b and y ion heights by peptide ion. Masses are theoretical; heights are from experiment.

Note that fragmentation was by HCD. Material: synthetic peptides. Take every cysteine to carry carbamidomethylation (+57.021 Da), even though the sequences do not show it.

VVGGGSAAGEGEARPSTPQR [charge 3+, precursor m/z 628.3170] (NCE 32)
> 175.1190, 4 y1
> 199.1441, 12 b2
> 256.1656, 1 b3
> 456.7541, 3 y8^2
> 549.7861, 4 y10^2
> 642.8182, 9 y12^2
> 678.3367, 11 y13^2
> 713.8553, 8 y14^2
> 757.3713, 7 y15^2
> 785.8820, 6 y16^2
> 814.3928, 10 y17^2
> 842.4003, 3 b11
> 842.9035, 100 y18^2
> 892.4377, 7 y19^2

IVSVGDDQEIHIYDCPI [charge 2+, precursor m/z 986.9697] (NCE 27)
> 213.1598, 22 b2
> 229.1547, 100 y2
> 300.1918, 13 b3
> 389.1853, 22 y3
> 504.2122, 2 y4
> 686.3356, 2 b7
> 780.3597, 2 y6
> 814.3941, 2 b8
> 837.3774, 7 y14^2
> 872.8960, 6 b15^2
> 880.8934, 8 y15^2
> 917.4186, 16 y7
> 1030.5027, 6 y8
> 1159.5452, 6 y9
> 1193.5797, 3 b11
> 1287.6038, 6 y10
> 1306.6637, 10 b12
> 1469.7271, 3 b13
> 1517.6577, 3 y12
> 1574.6792, 25 y13
> 1584.7540, 11 b14
> 1673.7476, 2 y14
> 1744.7847, 9 b15
> 1760.7795, 8 y15

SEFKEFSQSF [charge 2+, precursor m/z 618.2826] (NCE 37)
> 166.0863, 100 y1
> 217.0819, 50 b2
> 253.1183, 51 y2
> 364.1503, 15 b3
> 381.1768, 4 y3
> 492.2453, 10 b4
> 621.2878, 28 b5
> 768.3563, 12 b6
> 855.3883, 9 b7
> 872.4149, 3 y7
> 1019.4833, 4 y8

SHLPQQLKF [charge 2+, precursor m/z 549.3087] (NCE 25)
> 166.0863, 23 y1
> 225.0982, 77 b2
> 294.1812, 37 y2
> 338.1823, 86 b3
> 346.1797, 3 b6^2
> 402.7218, 3 b7^2
> 407.2653, 4 y3
> 466.7693, 13 b8^2
> 505.7927, 8 y8^2
> 535.3239, 5 y4
> 563.2936, 7 b5
> 663.3824, 2 y5
> 691.3522, 14 b6
> 760.4352, 100 y6
> 804.4363, 52 b7
> 873.5193, 49 y7
> 932.5312, 2 b8